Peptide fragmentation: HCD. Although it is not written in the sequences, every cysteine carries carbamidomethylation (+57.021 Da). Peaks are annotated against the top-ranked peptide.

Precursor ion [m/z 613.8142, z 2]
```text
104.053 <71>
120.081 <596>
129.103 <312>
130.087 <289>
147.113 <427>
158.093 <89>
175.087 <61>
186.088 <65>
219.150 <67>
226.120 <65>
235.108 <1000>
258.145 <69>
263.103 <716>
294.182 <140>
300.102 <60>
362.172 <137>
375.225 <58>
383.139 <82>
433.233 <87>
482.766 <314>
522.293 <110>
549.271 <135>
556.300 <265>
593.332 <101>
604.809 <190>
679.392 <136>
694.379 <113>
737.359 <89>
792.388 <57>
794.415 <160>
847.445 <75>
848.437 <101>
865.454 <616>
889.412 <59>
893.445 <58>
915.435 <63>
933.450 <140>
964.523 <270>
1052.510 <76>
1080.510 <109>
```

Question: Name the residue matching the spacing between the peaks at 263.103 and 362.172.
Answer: Observed 99.069, residue mass 99.068, matched to valine (V).

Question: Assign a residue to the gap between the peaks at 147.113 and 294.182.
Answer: The observed gap, 147.069, agrees with the residue mass of phenylalanine (F), 147.068.

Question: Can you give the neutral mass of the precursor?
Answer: The m/z less the proton mass (1.00728), all multiplied by 2, is 1225.614 Da.

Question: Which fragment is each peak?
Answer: 147.113 y1; 294.182 y2; 679.392 y6; 794.415 y7; 865.454 y8; 433.233 y8 2+; 964.523 y9; 482.766 y9 2+; 556.300 y10 2+; 263.103 b2; 362.172 b3; 933.450 b9; 1080.510 b10; 129.103 y1-H2O; 130.087 y1-NH3; 847.445 y8-H2O; 915.435 b9-H2O; 235.108 a2; 604.809 p-H2O 2+; 120.081 imm(F)

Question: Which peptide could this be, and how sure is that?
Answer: DFVADRAGTFK
Conf.: 99%

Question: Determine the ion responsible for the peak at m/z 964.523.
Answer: Ion: y9. m/z: 964.523. Corresponds to the last 9 residues (VADRAGTFK), charge 1+.

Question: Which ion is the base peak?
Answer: The ion a2 accounts for m/z 235.108: the first 2 residues (DF), charge 1+, minus CO.

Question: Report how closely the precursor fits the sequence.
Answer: m/z calculated: 613.8118. Resulting error: +3.8 ppm.

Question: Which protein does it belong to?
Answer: Isocitrate dehydrogenase [NADP], mitochondrial (IDH2, P48735), residues 183 to 193.